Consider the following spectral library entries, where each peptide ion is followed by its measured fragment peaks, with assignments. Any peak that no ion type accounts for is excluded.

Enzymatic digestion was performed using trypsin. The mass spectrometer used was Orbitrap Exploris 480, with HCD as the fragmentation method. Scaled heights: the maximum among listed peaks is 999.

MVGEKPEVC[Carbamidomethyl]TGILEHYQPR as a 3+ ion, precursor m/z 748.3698
(110.071) 405 "Imm-H", (136.076) 283 "Imm-Y", (175.119) 161 "y1"
(203.121) 999 "a2", (227.103) 245 "int. PE", (231.116) 397 "b2"
(272.173) 319 "y2", (288.138) 191 "b3", (326.171) 154 "int. PEV"
(350.680) 277 "y5^2+", (389.183) 97 "a4", (400.231) 167 "y3"
(417.180) 185 "b4", (471.743) 189 "y7^2+", (563.294) 496 "y4"
(687.336) 102 "y11^2+", (700.352) 693 "y5", (736.869) 138 "y12^2+"
(829.395) 666 "y6", (849.917) 746 "y14^2+", (870.440) 147 "b8"
(913.965) 191 "y15^2+", (942.479) 757 "y7", (1006.997) 244 "y17^2+"
(1055.564) 111 "y8", (1112.584) 307 "y9", (1188.538) 237 "b11"
(1213.632) 273 "y10", (1373.663) 214 "y11", (1472.733) 95 "y12"
(1698.825) 103 "y14"
Estimated probability: 99%

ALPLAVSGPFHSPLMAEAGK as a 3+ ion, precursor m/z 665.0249
(110.071) 287 "Imm-H", (120.081) 187 "Imm-F", (129.102) 295 "y1-H2O"
(147.113) 223 "y1", (157.133) 641 "a2", (183.149) 999 "int. LP-CO"
(185.128) 260 "b2", (204.134) 276 "y2", (211.144) 560 "int. LP"
(275.172) 287 "y3", (282.182) 524 "b3", (475.251) 140 "y5"
(606.291) 118 "y6", (671.334) 187 "y13^2+", (714.850) 357 "y14^2+"
(764.385) 217 "y15^2+", (790.897) 143 "y16-H2O^2+", (799.903) 602 "y16^2+"
(816.428) 496 "y8", (856.445) 228 "y17^2+", (903.460) 403 "y9"
(1040.519) 132 "y10"
Estimated probability: 99%

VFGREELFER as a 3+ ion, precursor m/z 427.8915
(120.081) 572 "Imm-F", (158.092) 33 "y1-NH3", (175.119) 255 "y1"
(219.149) 114 "a2", (451.230) 79 "y3", (518.264) 555 "y8^2+"
(564.314) 63 "y4", (583.290) 50 "y9-NH3^2+", (591.798) 999 "y9^2+"
(693.354) 43 "y5", (822.400) 81 "y6", (1018.493) 45 "y8-NH3"
Estimated probability: 99%